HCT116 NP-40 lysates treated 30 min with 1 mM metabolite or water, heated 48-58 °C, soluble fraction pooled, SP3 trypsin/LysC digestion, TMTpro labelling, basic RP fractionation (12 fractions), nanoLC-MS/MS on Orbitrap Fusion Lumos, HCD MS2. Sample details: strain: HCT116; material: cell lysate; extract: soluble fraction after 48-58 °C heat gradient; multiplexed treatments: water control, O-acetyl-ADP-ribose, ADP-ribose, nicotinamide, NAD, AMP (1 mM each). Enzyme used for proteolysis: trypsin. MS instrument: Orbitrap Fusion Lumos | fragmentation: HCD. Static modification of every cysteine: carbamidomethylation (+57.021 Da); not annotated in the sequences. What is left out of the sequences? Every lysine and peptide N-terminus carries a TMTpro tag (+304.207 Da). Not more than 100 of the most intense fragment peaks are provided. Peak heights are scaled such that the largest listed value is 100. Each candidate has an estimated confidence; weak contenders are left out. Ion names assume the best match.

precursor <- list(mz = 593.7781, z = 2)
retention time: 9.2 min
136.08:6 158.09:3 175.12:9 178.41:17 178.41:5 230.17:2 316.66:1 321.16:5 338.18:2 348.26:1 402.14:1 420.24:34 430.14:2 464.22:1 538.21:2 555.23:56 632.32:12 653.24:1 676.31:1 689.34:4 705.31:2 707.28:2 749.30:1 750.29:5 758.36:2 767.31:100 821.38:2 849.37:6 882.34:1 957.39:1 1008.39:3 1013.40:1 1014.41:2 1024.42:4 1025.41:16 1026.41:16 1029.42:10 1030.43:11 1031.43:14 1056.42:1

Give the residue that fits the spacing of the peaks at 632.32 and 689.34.
The observed gap, 57.02, agrees with the residue mass of glycine (G), 57.02.

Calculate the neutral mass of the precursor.
Subtract 1.00728 from the m/z and multiply the result by 2: 1185.542 Da.

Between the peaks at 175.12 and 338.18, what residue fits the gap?
Spacing 163.06 -> tyrosine (Y), residue mass 163.06.

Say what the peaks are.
{"767.31": "y6", "555.23": "y4", "420.24": "b1", "632.32": "b3", "175.12": "y1", "849.37": "b5", "136.08": "Y immonium", "321.16": "y2-NH3", "750.29": "y6-NH3", "689.34": "b4", "158.09": "y1-NH3", "821.38": "a5", "538.21": "y4-NH3", "338.18": "y2", "430.14": "internal PDGC", "653.24": "y5-NH3", "749.30": "y6-H2O"}

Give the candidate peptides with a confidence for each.
DPDGCYR - 0.99

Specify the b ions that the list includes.
b1, b3, b4 and b5.

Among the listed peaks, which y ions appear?
y1, y2, y4 and y6.

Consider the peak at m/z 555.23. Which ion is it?
That's y4 at m/z 555.23, in other words the last 4 residues (GCYR), charge 1+.